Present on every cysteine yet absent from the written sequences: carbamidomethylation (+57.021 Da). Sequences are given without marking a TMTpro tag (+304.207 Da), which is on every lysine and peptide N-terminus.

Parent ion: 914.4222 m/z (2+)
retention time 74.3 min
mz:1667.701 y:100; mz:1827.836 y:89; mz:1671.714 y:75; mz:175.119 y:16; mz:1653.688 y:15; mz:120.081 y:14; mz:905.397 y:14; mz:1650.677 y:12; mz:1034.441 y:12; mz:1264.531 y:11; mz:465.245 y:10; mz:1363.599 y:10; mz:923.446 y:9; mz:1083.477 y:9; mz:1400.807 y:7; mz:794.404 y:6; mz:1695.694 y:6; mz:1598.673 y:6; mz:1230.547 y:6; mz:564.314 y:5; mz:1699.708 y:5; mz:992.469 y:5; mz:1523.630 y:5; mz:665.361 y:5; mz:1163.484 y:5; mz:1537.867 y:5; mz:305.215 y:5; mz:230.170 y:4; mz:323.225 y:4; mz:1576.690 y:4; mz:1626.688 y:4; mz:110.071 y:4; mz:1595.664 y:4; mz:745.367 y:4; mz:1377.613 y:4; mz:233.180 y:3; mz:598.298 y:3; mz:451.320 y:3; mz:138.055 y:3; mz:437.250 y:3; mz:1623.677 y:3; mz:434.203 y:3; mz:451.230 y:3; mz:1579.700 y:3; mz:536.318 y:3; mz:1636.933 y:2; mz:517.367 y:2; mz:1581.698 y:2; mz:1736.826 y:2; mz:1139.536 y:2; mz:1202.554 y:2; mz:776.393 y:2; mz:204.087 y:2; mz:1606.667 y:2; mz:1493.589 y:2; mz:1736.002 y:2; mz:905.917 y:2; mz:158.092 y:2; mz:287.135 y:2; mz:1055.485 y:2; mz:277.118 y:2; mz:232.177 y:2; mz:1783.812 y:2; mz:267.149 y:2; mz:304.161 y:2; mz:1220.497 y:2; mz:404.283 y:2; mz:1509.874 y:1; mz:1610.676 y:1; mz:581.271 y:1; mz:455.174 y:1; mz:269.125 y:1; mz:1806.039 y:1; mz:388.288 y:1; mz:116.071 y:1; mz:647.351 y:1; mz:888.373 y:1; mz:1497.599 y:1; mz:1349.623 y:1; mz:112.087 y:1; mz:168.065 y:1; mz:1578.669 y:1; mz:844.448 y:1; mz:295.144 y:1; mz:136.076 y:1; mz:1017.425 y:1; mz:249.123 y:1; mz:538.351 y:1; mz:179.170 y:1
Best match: CVTEECFFFER (99%)
PTMs: only the fixed ones | Calculated mass: 1826.8292 Da | Error: +0.3 ppm | Explained intensity: 45% | Cleavages seen: 10 of 10 | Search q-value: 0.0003 | From protein: Fibroblast growth factor 2 (Fgf2, P13109) | Species: Rattus norvegicus | Order not fixed by the main ion series: none
Ions assigned:
112.087	Imm-R-NH3
120.081	Imm-F
158.092	y1-NH3
175.119	y1
287.135	y2-NH3
304.161	y2
305.215	intact tag
434.203	y3-NH3
437.250	a1
451.230	y3
455.174	internal CFF
465.245	b1
536.318	a2
564.314	b2
581.271	y4-NH3
598.298	y4
647.351	b3-H2O
665.361	b3
745.367	y5
776.393	b4-H2O
794.404	b4
888.373	y6-NH3
905.397	y6
905.917	p-NH3(2+)
923.446	b5
1034.441	y7
1055.485	a6
1083.477	b6
1163.484	y8
1202.554	a7
1230.547	b7
1264.531	y9
1349.623	a8
1363.599	y10
1377.613	b8
1827.836	p

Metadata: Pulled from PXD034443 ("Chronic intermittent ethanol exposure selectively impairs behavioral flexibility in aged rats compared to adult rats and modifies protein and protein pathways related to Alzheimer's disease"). The sample comes from Rattus norvegicus. Experimental condition: material: hippocampus; time: aged (70 weeks old at start); tmt mix: ethanol gavage and water gavage rats; fraction: 18. Peptides were produced with trypsin as the protease. MS/MS acquired on Q Exactive HF.